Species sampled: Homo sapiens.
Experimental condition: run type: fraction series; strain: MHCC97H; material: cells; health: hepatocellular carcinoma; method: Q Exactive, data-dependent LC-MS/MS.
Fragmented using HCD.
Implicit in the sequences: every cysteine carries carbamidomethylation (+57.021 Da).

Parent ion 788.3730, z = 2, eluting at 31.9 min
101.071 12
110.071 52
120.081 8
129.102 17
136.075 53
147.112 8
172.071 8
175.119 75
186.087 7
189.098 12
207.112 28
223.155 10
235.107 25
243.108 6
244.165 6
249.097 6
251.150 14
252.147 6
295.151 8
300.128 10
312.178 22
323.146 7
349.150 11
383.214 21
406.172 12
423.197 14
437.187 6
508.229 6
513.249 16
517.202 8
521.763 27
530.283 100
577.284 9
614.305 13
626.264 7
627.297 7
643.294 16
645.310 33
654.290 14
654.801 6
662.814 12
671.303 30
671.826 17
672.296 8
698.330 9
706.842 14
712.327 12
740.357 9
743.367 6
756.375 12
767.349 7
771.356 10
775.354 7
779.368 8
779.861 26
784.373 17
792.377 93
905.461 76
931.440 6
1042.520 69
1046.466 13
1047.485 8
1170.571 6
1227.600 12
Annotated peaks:
- y4, 530.283
- y6, 792.377
- y7, 905.461
- y1, 175.119
- y8, 1042.520
- immonium Y, 136.075
- immonium H, 110.071
- y5, 645.310
- a2, 207.112
- y8++, 521.763
- prec-NH3++, 779.861
- b2, 235.107
- y2, 312.178
- y3, 383.214
- b7, 784.373
- internal-HLFD, 513.249
- internal-HL, 251.150
- y12++, 706.842
- b9, 1046.466
- y10++, 614.305
- b4, 406.172
- immonium Q, 101.071
- y10, 1227.600
- y11-NH3++, 662.814
- a7, 756.375
- b3, 349.150
- internal-NGQ, 300.128
- internal-HL-CO, 223.155
- y9-NH3++, 577.284
- y12-NH3++, 698.330
- b5-NH3, 517.202
- y2-NH3, 295.151
- internal-NG, 172.071
- prec-H2O++, 779.368
- immonium F, 120.081
- y5-H2O, 627.297
- internal-AN, 186.087
- internal-GQH, 323.146
- b7-NH3, 767.349
- y6-NH3, 775.354
- y9, 1170.571
- b8, 931.440
- internal-ANG, 243.108
- internal-NGQH, 437.187
Likeliest peptide: YANGQHLFDFAHR (confident, 99%)
PTMs: none; Chemical formula: C72H98N22O19; Share of listed intensity explained: 82%; Protein match: Galectin-4 (LGALS4, P56470); Residues: 288-300; Protein's organism: Homo sapiens; Observed mass: 1574.731 Da; Stretches of unproven order: none